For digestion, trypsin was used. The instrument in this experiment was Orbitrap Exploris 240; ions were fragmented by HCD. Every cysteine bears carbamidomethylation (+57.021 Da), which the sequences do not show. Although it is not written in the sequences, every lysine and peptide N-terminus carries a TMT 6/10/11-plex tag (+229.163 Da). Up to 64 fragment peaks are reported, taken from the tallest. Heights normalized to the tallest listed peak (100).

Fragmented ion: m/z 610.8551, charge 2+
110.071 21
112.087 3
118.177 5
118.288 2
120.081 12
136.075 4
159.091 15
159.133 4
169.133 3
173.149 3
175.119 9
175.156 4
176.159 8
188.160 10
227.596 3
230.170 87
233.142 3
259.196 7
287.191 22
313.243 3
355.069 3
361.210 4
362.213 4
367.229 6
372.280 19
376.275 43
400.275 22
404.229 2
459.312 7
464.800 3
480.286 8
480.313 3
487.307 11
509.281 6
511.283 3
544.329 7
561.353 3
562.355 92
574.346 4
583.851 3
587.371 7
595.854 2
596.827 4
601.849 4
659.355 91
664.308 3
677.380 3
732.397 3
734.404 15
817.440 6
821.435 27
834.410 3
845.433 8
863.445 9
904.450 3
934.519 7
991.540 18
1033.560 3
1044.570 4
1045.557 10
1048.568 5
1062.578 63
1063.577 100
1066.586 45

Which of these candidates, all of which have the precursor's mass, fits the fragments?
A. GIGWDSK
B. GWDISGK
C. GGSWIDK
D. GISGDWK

Choose D, GISGDWK. Matched b and y ions per candidate: 6 for A, 4 for B, 4 for C and 12 for D.

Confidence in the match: confident, 99%
What each peak is: 376.275 -> y1 | 562.355 -> y2 | 677.380 -> y3 | 734.404 -> y4 | 821.435 -> y5 | 934.519 -> y6 | 287.191 -> b1 | 400.275 -> b2 | 487.307 -> b3 | 544.329 -> b4 | 659.355 -> b5 | 845.433 -> b6 | 259.196 -> a1 | 372.280 -> a2 | 459.312 -> a3 | 817.440 -> a6 | 601.849 -> precursor-18(2+) | 159.091 -> immonium W | 230.170 -> intact tag